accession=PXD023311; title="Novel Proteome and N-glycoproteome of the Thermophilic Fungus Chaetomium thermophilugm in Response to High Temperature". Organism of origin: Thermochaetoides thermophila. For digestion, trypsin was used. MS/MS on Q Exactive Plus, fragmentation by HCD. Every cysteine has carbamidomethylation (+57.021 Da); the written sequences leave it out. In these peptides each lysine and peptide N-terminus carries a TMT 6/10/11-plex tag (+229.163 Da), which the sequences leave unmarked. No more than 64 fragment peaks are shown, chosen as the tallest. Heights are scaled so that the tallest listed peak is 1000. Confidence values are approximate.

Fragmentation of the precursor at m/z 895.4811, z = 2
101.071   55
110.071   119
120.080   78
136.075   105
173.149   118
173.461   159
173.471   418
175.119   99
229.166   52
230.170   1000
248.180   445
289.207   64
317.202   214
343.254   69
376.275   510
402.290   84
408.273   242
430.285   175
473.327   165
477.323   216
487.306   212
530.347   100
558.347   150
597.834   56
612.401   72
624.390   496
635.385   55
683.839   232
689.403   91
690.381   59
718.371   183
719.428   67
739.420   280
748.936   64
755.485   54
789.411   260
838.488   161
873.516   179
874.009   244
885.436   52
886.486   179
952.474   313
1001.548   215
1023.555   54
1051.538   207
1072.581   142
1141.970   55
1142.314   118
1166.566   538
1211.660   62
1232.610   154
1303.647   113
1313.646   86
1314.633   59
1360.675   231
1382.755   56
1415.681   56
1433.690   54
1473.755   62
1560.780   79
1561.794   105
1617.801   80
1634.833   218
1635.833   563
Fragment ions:
376.28  y1 +K
477.32  y2 +T
624.39  y3 +F
739.42  y4 +D
838.49  y5 +V
1001.55  y6 +Y
1072.58  y7 +A
1232.61  y8 +C
1303.65  y9 +A
1360.68  y10 +G
1473.76  y11 +L
317.20  b1 +S
430.29  b2 +L
487.31  b3 +G
558.35  b4 +A
718.37  b5 +C
789.41  b6 +A
952.47  b7 +Y
1051.54  b8 +V
1166.57  b9 +D
1313.65  b10 +F
289.21  a1
402.29  a2
530.35  a4
690.38  a5
886.49  parent-18^2
120.08  F immonium
136.08  Y immonium
230.17  whole tag
Best candidate: SLGACAYVDFTK
Probability: 0.99
Modifications: only the fixed ones; Chemical formula: C75[13C]8H130N16[15N]2O23S; Precursor mass error: -0.5 ppm; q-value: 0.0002; Protein's organism: Chaetomium thermophilum; Order not fixed by the main ion series: none